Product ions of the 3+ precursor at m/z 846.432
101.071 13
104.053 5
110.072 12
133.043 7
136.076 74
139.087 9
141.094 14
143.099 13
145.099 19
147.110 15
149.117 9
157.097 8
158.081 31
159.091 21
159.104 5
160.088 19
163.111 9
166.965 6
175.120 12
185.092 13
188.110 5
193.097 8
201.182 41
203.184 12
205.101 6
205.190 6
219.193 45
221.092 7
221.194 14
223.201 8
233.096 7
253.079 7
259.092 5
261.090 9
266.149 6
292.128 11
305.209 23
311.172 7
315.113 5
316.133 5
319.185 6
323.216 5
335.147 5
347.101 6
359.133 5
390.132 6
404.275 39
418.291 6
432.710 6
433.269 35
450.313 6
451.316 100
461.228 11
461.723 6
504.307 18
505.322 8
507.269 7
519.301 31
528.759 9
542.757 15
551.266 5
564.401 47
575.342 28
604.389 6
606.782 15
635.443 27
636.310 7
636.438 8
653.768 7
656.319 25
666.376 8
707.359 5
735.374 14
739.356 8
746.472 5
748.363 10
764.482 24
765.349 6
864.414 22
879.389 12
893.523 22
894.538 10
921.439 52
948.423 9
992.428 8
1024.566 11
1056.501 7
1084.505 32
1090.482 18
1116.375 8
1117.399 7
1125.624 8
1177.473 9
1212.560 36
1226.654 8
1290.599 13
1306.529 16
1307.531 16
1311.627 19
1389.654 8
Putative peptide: (itraq8)-QAAC(cam)EGYQVTTMEEAIK(itraq8)
Reliability: confident, 99%
Backbone bonds with an ion: 16 of 16
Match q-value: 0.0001
Observed mass: 2536.274 Da
Peptide ends: one end was not made by the enzyme
Annotated peaks: imm Q = 101.071, imm M = 104.053, imm C(cam) = 133.043, imm Y = 136.076, C(cam)EG internal = 347.101, MEE internal = 390.132, b1 = 433.269, y1 = 451.316, b2 = 504.307, y2 = 564.401, b3 = 575.342, y3 = 635.443, b4 = 735.374, y4-H2O = 746.472, y4 = 764.482, b5 = 864.414, y5 = 893.523, b6 = 921.439, y6 = 1024.566, a7 = 1056.501, b7 = 1084.505, y7 = 1125.624, b8 = 1212.560, y8 = 1226.654, b9 = 1311.627

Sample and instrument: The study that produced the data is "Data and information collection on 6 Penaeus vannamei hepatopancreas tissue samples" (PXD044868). Sample source (organism): Penaeus vannamei. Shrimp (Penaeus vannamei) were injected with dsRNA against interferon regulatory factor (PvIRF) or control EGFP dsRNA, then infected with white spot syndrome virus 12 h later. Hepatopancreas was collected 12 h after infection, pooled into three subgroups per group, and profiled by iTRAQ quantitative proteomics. Hepatopancreas protein extraction, iTRAQ labelling of pooled subgroups (3 per group), LC-MS/MS on a Q Exactive HF. The sample: material: hepatopancreas; treatment: white spot syndrome virus infection; time: 12 h post infection. Enzyme used for proteolysis: trypsin. These spectra were measured on Q Exactive HF.